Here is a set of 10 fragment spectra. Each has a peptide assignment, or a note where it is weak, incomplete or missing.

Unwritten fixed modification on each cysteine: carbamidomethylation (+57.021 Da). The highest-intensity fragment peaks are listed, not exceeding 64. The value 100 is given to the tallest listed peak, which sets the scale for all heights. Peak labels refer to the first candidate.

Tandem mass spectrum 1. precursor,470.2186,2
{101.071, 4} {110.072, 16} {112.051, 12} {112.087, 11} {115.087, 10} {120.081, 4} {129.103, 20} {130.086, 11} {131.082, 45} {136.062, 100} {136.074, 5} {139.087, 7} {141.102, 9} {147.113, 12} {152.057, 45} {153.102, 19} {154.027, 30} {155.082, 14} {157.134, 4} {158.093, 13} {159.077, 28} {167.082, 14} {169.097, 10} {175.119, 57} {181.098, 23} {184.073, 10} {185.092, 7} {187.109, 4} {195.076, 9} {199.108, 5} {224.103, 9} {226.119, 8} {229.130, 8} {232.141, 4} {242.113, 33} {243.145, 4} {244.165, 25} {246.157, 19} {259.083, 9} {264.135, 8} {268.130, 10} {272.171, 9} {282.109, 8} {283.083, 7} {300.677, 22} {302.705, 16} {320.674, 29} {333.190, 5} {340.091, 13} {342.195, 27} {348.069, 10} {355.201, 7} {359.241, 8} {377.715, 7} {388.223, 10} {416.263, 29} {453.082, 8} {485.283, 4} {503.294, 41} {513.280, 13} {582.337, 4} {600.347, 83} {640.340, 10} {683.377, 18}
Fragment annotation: 175.119 is y1 | 246.157 is y2 | 359.241 is y3 | 416.263 is y4 | 503.294 is y5 | 600.347 is y6 | 300.677 is y6(2+) | 159.077 is b2 | 340.091 is b3 | 158.093 is y1-NH3 | 229.130 is y2-NH3 | 485.283 is y5-H2O | 243.145 is y5-H2O(2+) | 582.337 is y6-H2O | 342.195 is y7-H3PO4(2+) | 377.715 is y8-H3PO4(2+) | 242.113 is b3-H3PO4 | 131.082 is a2 | 167.082 is PS-H2O internal | 185.092 is PS internal | 355.201 is PSGL internal | 112.087 is imm. R-NH3
Proposed peptide: SAT[+79.9663]PSGLAR
Match confidence: 99%
Alternatives: nothing close
Theoretical neutral mass: 938.4223 Da; Share of listed intensity explained: 45%; Order taken from the database: S1-A2

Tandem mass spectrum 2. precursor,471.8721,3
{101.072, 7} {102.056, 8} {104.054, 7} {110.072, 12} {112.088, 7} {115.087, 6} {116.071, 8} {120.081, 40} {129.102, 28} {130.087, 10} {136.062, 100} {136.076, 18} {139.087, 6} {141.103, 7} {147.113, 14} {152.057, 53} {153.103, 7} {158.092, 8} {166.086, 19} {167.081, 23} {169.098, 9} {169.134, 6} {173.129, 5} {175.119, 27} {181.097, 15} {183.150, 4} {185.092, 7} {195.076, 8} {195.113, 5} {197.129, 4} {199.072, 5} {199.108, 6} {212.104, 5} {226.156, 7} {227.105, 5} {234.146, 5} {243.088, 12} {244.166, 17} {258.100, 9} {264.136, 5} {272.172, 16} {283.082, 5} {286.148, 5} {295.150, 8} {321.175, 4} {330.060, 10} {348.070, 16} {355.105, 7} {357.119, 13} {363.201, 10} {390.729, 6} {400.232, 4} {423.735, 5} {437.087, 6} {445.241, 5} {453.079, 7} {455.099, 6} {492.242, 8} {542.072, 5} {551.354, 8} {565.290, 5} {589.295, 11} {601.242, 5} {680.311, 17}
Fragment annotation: 175.119 is y1 | 363.201 is y3 | 492.242 is y4 | 589.295 is y5 | 295.150 is y5(2+) | 226.156 is b2 | 158.092 is y1-NH3 | 286.148 is y5-H2O(2+) | 102.056 is imm. E | 104.054 is imm. M | 112.088 is imm. R-NH3
Proposed peptide: KPMTGET[+79.9663]PETSR
Match confidence: 75%
Alternatives: KPMT[+79.9663]GETPETSR, 15%

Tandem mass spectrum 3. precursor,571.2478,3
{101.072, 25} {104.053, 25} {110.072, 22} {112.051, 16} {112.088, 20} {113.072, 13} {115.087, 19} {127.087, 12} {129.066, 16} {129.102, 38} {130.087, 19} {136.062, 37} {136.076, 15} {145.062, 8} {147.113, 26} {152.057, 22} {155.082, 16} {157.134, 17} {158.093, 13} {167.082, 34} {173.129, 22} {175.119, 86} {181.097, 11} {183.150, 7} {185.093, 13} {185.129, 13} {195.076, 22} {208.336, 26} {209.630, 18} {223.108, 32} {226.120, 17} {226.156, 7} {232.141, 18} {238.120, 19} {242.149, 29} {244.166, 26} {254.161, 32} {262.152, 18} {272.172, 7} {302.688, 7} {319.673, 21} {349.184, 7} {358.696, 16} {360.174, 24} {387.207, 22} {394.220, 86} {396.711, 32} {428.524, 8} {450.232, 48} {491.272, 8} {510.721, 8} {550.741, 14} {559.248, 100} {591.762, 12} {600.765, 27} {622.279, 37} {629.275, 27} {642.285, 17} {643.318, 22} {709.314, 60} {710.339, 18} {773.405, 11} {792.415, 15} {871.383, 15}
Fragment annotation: 175.119 is y1 | 262.152 is y2 | 349.184 is y3 | 450.232 is y4 | 622.279 is y6 | 709.314 is y7 | 254.161 is b2 | 871.383 is b9 | 158.093 is y1-NH3 | 394.220 is b4-H3PO4 | 491.272 is b5-H3PO4 | 358.696 is b8-H3PO4(2+) | 773.405 is b9-H3PO4 | 387.207 is b9-H3PO4(2+) | 226.120 is PGA internal | 104.053 is imm. M | 112.088 is imm. R-NH3
Proposed peptide: RPGT[+79.9663]PPGAGMSGDTSSR isolated at M+1
Match confidence: 90%
Alternatives: nothing close
Theoretical neutral mass: 1709.7192 Da; Share of listed intensity explained: 35%; Order taken from the database: R1-P2, G3-G9, G12-D13

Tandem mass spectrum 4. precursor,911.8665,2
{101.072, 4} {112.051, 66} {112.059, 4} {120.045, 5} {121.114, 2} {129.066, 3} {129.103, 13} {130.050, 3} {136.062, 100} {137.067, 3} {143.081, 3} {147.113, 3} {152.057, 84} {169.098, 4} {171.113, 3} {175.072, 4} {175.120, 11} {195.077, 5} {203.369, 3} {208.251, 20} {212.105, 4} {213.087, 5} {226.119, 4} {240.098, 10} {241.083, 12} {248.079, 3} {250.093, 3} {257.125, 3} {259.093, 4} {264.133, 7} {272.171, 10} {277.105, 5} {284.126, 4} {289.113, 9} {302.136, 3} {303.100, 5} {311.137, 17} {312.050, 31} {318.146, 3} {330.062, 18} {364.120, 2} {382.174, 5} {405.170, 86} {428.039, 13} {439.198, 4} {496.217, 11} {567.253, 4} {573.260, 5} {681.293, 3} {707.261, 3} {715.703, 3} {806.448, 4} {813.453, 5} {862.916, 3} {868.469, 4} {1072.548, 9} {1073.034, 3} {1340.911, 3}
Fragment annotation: 240.098 is b2 | 311.137 is b3 | 382.174 is b4 | 439.198 is b5 | 496.217 is b6 | 567.253 is b7 | 681.293 is b9 | 175.072 is y2-H3PO4 | 289.113 is y4-H3PO4 | 212.105 is a2 | 101.072 is imm. Q
Proposed peptide: [-17.0265]-QQAAGGAGGAAVDEAAQGGSS[+79.9663]
Match confidence: 65%
Alternatives: [-17.0265]-QQAAGGAGGAAVDEAAQGGS[+79.9663]S, 20%

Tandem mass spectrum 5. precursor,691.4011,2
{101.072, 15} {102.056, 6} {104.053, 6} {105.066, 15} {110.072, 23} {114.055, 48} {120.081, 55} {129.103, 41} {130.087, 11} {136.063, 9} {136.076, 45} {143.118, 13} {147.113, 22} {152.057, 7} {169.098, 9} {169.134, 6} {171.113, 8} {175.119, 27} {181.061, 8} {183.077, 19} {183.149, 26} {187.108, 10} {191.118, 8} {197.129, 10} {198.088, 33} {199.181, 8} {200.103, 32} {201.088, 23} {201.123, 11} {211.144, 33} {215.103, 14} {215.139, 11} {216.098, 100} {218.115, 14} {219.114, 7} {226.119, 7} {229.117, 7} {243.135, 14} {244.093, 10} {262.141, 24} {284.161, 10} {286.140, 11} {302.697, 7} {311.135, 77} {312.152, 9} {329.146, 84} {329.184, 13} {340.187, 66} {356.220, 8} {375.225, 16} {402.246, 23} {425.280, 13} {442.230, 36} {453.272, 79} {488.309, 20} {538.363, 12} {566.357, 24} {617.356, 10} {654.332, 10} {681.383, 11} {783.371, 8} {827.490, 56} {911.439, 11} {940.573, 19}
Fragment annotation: 147.113 is y1 | 262.141 is y2 | 375.225 is y3 | 488.309 is y4 | 617.356 is y5 | 827.490 is y7 | 940.573 is y8 | 114.055 is b1 | 201.088 is b2 | 329.146 is b3 | 442.230 is b4 | 129.103 is y1-H2O | 130.087 is y1-NH3 | 183.077 is b2-H2O | 311.135 is b3-H2O | 329.184 is SQL internal | 340.187 is PLE internal | 356.220 is LEL internal | 453.272 is LPLE internal | 566.357 is PLELI internal | 681.383 is PLELID internal | 101.072 is imm. Q | 102.056 is imm. E
Proposed peptide: [+42.0106]-ASQLLPLELIDK
Match confidence: 99%
Alternatives: nothing close
Theoretical neutral mass: 1380.7864 Da; Share of listed intensity explained: 51%; Order taken from the database: P6-L7

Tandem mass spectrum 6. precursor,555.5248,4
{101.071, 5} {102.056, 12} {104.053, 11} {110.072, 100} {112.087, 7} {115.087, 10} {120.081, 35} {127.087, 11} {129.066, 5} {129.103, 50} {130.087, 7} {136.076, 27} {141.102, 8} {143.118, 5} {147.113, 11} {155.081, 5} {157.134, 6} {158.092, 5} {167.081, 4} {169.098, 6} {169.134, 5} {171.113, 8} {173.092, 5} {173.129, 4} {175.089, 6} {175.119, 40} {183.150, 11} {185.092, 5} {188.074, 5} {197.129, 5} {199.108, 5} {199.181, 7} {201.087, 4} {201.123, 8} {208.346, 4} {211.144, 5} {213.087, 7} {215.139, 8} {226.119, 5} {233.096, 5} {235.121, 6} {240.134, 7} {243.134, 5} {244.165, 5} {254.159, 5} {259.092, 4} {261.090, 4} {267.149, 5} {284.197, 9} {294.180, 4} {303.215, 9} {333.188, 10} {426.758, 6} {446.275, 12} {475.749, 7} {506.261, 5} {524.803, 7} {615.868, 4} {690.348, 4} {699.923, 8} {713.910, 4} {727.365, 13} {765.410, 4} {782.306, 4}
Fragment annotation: 147.113 is y1 | 267.149 is y5(2+) | 261.090 is b2 | 129.103 is y1-H2O | 130.087 is y1-NH3 | 201.123 is y4-NH3(2+) | 233.096 is a2 | 102.056 is imm. E | 104.053 is imm. M | 110.072 is imm. H | 112.087 is imm. R-NH3
Proposed peptide: MEELLLAISRES[+79.9663]PHDASLK
Match confidence: 50%
Alternatives: MEELLLAIS[+79.9663]RESPHDASLK, 5%

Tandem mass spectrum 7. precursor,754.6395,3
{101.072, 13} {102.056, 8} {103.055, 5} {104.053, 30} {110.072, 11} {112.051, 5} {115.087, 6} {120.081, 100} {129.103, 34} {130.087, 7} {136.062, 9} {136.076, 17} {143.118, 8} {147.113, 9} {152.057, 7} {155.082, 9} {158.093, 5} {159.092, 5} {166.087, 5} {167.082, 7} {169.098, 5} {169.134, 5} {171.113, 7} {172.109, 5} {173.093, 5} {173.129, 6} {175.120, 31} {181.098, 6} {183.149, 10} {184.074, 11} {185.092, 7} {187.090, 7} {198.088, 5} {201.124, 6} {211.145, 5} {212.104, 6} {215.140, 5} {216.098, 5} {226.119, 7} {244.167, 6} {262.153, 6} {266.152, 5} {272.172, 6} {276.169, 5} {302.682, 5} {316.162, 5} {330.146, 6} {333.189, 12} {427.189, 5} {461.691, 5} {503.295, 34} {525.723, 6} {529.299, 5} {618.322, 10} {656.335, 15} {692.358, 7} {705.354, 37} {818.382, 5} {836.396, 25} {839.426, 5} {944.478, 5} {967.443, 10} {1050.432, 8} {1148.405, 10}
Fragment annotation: 175.120 is y1 | 262.153 is y2 | 333.189 is y3 | 503.295 is y5 | 618.322 is y6 | 705.354 is y7 | 836.396 is y8 | 967.443 is y9 | 1148.405 is b11 | 158.093 is y1-NH3 | 316.162 is y3-NH3 | 818.382 is y8-H2O | 461.691 is b9-H3PO4(2+) | 1050.432 is b11-H3PO4 | 525.723 is b11-H3PO4(2+) | 143.118 is GI-CO internal | 171.113 is GI internal | 104.053 is imm. M | 110.072 is imm. H | 120.081 is imm. F
Proposed peptide: [+42.0106]-AT[+79.9663]PMAHSSDAGFMMSDGIASR
Match confidence: 40%
Alternatives: [+42.0106]-ATPMAHSS[+79.9663]DAGFMMSDGIASR, 30%; [+42.0106]-ATPMAHS[+79.9663]SDAGFMMSDGIASR, 25%

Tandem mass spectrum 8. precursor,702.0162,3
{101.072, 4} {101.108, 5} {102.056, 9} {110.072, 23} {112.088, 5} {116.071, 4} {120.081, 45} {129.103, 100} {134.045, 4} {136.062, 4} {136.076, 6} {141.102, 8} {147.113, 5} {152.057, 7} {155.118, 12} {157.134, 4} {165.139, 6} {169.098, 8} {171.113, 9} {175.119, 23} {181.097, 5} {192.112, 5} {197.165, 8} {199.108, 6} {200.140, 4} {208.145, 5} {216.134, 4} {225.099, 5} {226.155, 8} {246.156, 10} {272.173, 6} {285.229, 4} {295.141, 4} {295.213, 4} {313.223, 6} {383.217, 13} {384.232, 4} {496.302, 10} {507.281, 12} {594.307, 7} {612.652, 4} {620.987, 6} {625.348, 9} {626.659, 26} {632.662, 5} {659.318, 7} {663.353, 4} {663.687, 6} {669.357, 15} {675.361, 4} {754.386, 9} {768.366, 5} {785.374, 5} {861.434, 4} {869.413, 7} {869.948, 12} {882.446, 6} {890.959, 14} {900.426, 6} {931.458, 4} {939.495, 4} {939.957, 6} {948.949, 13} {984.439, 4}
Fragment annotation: 175.119 is y1 | 246.156 is y2 | 507.281 is y10(2+) | 659.318 is y19(3+) | 226.155 is b2 | 890.959 is y18-H3PO4(2+) | 208.145 is b2-H2O | 101.108 is a1 | 295.213 is a3 | 669.357 is precursor-H3PO4(3+) | 102.056 is imm. E | 112.088 is imm. R-NH3
Proposed peptide: KPPASSGRET[+79.9663]PTGSTRPAAR
Match confidence: 50%
Alternatives: KPPAS[+79.9663]SGRETPTGSTRPAAR, 15%; KPPASS[+79.9663]GRETPTGSTRPAAR, 15%

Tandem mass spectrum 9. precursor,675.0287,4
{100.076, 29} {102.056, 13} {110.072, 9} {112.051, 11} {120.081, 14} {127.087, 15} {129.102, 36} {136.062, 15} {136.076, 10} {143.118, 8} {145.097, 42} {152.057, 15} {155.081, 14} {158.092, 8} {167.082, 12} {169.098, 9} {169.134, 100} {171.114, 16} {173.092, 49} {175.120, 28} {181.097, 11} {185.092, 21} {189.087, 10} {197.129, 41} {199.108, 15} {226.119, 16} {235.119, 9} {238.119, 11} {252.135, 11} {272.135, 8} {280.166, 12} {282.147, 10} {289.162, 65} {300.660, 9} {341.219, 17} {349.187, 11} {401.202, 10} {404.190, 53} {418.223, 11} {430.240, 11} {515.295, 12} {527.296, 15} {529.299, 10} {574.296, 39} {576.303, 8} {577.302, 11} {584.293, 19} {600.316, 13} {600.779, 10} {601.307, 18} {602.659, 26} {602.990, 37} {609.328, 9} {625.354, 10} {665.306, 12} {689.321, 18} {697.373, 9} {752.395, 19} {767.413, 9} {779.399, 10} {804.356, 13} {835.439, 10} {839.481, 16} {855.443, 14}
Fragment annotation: 175.120 is y1 | 289.162 is y2 | 404.190 is y3 | 574.296 is y5 | 689.321 is y6 | 804.356 is y7 | 173.092 is b2 | 158.092 is y1-NH3 | 272.135 is y2-NH3 | 155.081 is b2-H2O | 252.135 is b3-H2O | 145.097 is a2 | 401.202 is PTTT internal | 529.299 is PTTTK internal | 102.056 is imm. E | 136.076 is imm. Y
Proposed peptide: ATPVPTTTKPAS[+79.9663]YS[+79.9663]SDEDDGIDNR
Match confidence: 5%
Alternatives: ATPVPTTTKPAS[+79.9663]YSS[+79.9663]DEDDGIDNR, 5%; ATPVPTTTKPASYS[+79.9663]S[+79.9663]DEDDGIDNR, 5%; ATPVPT[+79.9663]TTKPAS[+79.9663]YSSDEDDGIDNR, 5%

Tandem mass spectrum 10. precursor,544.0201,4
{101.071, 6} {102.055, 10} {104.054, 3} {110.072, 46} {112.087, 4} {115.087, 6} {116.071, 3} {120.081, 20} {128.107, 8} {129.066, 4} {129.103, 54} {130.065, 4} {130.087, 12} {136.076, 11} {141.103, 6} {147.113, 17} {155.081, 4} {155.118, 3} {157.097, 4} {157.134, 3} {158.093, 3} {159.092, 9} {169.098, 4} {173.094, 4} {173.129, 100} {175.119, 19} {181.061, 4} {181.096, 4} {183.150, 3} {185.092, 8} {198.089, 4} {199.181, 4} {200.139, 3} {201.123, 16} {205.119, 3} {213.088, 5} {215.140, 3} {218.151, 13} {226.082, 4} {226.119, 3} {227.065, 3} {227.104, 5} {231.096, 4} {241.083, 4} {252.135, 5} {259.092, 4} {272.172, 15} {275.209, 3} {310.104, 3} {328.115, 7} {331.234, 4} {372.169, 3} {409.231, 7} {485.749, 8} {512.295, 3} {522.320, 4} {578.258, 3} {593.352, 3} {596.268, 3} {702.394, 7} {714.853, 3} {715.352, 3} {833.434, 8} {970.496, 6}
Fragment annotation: 147.113 is y1 | 275.209 is y2 | 185.092 is b2 | 129.103 is y1-H2O | 130.087 is y1-NH3 | 702.394 is y6-NH3 | 157.097 is a2 | 102.055 is imm. E | 104.054 is imm. M
Proposed peptide: SPT[+79.9663]PAPEKKPDPEMEALKK
Match confidence: 40%
Alternatives: IRNQVEFYFSDSNLPTDK, 5%; S[+79.9663]PTPAPEKKPDPEMEALKK, 5%

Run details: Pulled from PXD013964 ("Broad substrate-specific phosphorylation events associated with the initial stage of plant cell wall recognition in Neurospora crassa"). Sampled organism(s): Neurospora crassa. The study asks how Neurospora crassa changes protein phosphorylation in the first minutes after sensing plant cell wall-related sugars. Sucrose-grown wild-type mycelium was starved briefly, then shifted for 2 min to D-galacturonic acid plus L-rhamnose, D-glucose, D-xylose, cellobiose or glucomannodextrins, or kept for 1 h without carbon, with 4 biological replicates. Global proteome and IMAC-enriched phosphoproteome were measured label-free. Proteins were subjected to digestion with trypsin. Mass spectrometer used: Q Exactive.